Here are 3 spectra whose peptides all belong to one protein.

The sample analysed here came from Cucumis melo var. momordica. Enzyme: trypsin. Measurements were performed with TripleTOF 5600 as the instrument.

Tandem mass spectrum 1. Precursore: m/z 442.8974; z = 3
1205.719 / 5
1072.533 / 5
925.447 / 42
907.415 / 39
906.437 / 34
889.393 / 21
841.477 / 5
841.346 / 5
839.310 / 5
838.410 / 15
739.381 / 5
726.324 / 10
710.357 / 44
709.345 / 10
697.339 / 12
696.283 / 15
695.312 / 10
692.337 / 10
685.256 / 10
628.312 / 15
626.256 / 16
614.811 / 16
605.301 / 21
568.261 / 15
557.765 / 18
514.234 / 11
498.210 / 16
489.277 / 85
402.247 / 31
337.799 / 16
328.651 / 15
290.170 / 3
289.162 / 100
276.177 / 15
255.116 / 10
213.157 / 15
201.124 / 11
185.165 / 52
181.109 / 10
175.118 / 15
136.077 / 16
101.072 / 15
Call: VLAHSSDQSLGGR
Probability correct: 0.99
Labelled peaks: imm. Q (101.072), y1+ (175.118), a2+ (185.165), int. SL (201.124), b2+ (213.157), y3+ (289.162), y4+ (402.247), y5+ (489.277), y11++ (557.765), y12-H2O++ (605.301), b7-H2O+ (692.337), b7+ (710.357), b8+ (838.410), y9-NH3+ (889.393), y9+ (906.437), b9-H2O+ (907.415), b9+ (925.447)

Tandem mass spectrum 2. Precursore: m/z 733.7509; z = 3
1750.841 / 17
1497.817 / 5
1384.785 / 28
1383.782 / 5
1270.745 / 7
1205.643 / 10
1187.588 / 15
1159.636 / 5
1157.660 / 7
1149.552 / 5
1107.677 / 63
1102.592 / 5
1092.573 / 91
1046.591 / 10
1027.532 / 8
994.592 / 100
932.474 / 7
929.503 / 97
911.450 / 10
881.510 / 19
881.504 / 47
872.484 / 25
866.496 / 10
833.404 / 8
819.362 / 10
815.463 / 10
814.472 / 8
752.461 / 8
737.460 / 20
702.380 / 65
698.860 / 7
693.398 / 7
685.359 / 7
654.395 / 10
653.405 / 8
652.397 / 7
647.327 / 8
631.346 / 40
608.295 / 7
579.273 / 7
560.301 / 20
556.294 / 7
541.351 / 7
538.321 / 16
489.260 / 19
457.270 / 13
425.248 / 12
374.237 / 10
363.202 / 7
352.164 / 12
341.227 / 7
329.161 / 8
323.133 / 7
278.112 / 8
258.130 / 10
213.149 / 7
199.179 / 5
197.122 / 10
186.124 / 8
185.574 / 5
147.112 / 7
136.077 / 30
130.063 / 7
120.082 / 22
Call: KTNIPVVELIYGGLAAADVQK
Probability correct: 0.99
Labelled peaks: imm. Y (136.077), y1+ (147.112), int. YGG (278.112), y3+ (374.237), b4+ (457.270), y4+ (489.260), int. PVVEL (538.321), y5+ (560.301), y6+ (631.346), b6+ (653.405), y7-NH3+ (685.359), y7+ (702.380), b7+ (752.461), y16-H2O++ (814.472), y8+ (815.463), y9+ (872.484), b8+ (881.510), y10+ (929.503), b9+ (994.592), y11+ (1092.573), b10+ (1107.677), y12+ (1205.643), b11+ (1270.745), b13+ (1384.785)

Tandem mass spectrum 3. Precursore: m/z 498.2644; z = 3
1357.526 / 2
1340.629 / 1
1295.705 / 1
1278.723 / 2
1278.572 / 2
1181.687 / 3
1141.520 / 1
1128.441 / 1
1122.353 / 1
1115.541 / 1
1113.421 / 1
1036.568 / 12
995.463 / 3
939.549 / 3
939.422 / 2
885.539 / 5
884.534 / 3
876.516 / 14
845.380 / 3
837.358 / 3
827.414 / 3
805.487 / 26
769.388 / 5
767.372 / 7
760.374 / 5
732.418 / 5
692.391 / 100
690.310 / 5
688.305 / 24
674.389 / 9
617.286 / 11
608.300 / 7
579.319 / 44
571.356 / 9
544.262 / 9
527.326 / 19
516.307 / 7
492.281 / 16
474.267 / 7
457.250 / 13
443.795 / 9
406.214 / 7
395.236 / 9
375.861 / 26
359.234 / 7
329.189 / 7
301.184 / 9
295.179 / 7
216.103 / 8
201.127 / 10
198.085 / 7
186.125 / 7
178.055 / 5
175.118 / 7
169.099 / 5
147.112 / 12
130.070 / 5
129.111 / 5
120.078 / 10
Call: GSALQC(+57.02)AILSPTFK
Probability correct: 0.99
Labelled peaks: imm. F (120.078), y1+ (147.112), b3-H2O+ (198.085), y3+ (395.236), y4-H2O+ (474.267), y4+ (492.281), y5+ (579.319), y6-H2O+ (674.389), b7+ (688.305), y6+ (692.391), y7+ (805.487), y8+ (876.516), y9+ (1036.568)

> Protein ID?
Heat shock 70 kDa protein 15-like (E5676_scaffold347G002400, A0A5D3BXZ3).

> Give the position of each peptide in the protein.
VLAHSSDQSLGGR (220-232), GSALQCAILSPTFK (372-385), KTNIPVVELIYGGLAAADVQK (576-596).

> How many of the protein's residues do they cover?
6% of the protein: 48 of 844 residues.